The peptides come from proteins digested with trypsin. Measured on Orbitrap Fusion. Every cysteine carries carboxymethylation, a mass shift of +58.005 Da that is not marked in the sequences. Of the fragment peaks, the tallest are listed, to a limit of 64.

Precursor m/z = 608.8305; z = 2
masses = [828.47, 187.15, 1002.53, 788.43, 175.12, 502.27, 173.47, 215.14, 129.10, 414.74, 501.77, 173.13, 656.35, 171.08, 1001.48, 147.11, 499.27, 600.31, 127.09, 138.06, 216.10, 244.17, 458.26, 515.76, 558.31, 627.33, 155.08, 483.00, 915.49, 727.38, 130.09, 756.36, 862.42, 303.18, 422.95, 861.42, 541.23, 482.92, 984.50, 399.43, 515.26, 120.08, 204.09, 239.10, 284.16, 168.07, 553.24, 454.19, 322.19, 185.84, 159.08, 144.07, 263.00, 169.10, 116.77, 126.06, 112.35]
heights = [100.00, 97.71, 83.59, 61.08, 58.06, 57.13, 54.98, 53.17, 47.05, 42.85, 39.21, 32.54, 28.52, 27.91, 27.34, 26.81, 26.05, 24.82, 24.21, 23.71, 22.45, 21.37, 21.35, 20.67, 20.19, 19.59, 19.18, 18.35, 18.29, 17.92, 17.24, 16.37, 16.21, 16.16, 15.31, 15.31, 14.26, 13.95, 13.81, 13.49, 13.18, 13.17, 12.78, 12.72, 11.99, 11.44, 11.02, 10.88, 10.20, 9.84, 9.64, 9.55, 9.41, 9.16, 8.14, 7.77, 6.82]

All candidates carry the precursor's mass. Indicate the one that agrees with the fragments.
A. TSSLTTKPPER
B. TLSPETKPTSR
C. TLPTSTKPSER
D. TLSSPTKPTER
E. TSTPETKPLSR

D, peptide TLSSPTKPTER. Ion matches (b and y): 4 for A, 7 for B, 5 for C, 10 for D and 2 for E.

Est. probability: 0.99
Assignments:
y1: 175.12
y4: 502.27
y7: 828.47
y7++: 414.74
y8: 915.49
y8++: 458.26
y9: 1002.53
y9++: 501.77
y10++: 558.31
b2: 215.14
b3-H2O: 284.16
a2: 187.15